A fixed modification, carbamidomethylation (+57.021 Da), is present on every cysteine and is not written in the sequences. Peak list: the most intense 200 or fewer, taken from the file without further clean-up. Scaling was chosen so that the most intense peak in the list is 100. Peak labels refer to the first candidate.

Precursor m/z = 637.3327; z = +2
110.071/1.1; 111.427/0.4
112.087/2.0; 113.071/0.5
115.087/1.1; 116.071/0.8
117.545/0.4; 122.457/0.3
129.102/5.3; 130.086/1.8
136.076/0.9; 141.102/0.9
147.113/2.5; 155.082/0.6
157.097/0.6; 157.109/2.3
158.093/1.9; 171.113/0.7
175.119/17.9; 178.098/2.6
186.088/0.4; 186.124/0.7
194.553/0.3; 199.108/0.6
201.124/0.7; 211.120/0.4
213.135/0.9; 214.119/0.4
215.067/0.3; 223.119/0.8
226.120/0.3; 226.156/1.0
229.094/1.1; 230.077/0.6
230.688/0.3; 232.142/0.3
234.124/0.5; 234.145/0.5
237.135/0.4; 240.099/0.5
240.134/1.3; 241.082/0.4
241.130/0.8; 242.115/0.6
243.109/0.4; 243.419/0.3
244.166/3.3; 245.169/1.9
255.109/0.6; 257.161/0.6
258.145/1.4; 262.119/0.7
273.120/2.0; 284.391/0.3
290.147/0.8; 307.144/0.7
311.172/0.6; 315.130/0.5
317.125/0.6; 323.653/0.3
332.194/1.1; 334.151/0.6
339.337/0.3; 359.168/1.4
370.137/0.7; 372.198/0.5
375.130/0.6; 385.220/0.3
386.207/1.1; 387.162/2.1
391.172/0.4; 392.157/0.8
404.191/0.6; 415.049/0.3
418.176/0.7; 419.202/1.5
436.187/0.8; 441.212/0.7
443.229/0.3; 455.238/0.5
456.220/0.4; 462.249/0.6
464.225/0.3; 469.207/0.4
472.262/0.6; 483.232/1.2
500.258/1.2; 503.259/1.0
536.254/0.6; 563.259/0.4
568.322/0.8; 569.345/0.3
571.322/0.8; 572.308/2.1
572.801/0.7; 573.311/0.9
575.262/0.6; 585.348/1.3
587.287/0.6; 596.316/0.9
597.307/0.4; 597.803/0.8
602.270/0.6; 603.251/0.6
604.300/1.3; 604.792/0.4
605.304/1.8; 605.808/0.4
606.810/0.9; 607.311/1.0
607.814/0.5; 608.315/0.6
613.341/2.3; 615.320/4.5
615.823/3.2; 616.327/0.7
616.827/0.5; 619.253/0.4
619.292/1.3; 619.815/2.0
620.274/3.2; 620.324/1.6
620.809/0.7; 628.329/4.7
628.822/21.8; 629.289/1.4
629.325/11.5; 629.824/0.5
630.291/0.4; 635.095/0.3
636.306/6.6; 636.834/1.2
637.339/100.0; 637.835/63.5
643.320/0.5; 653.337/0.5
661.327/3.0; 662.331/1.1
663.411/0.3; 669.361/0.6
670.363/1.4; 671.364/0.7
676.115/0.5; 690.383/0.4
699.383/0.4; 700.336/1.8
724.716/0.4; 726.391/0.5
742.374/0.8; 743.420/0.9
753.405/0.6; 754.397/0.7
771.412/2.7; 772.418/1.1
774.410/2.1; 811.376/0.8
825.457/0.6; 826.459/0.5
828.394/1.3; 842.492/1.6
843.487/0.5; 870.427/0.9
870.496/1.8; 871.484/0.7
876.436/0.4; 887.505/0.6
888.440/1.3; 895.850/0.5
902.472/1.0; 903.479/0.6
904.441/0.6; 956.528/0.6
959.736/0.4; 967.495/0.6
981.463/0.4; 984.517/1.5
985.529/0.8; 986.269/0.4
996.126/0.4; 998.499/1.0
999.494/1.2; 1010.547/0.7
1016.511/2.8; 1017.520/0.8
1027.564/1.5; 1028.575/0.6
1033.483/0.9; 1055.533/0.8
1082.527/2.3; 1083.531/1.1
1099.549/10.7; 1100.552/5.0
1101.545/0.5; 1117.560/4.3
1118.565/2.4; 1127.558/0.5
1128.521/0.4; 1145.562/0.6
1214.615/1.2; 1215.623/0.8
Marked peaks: y1 +R (175.12) | y2 +D (290.15) | y3 +N (404.19) | y4 +V (503.26) | y5 +T (604.30) | y6 +G (661.33) | y7 +I (774.41) | y8 +Q (902.47) | y9 +N (1016.51) | y10 +T (1117.56) | b3 +RTN (372.20) | b4 +Q (500.26) | b5 +I (613.34) | b6 +G (670.36) | b7 +T (771.41) | b7++ (386.21) | b9 +VN (984.52) | b10 +D (1099.55) | y1-H2O (157.11) | y1-NH3 (158.09) | y2-NH3 (273.12) | y3-NH3 (387.16) | y6-H2O (643.32) | y8-NH3++ (443.23) | y9-H2O (998.50) | y9-NH3 (999.49) | b2-NH3 (241.13) | b4-NH3 (483.23) | b5-NH3 (596.32) | b6-NH3 (653.34) | b7-H2O (753.41) | b9-NH3 (967.50) | b10-NH3 (1082.53) | a4 (472.26) | a5 (585.35) | a7 (743.42) | a9 (956.53) | parent-H2O++ (628.33) | parent-NH3++ (628.82) | parent++ (637.34) | internal IG (171.11) | internal VN-CO (186.12) | internal TV (201.12) | internal VN (214.12) | internal ND (230.08) | internal GTV-H2O (240.13) | internal NQ (243.11) | internal GTV (258.15) | immonium R-NH3 (112.09) | parent-NH3++ isotope (629.33) | parent-NH3++ 2nd isotope (629.82) | parent++ isotope (637.84) | y6 isotope (662.33) | b6 isotope (671.36) | b7 isotope (772.42) | y8 isotope (903.48) | b9 isotope (985.53) | y9 isotope (1017.52) | b10-NH3 isotope (1083.53) | b10 isotope (1100.55) | y10 isotope (1118.57)
Possible peptides: {"RTNQIGTVNDR": "very strong, 99%"}
Elemental formula: C50H88N20O19 | Precursor mass error: -2.1 ppm | Bonds covered: 10 of 10 | Order not fixed by the main ion series: none

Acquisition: Sample from Homo sapiens. Sample details: clinical group: histologically normal; time: adult; material: natural killer cells; extract: SDS-PAGE gel protein fractionation; method: gel fractionation, LTQ Orbitrap Elite; fraction: 17. The spectra were recorded with HCD fragmentation.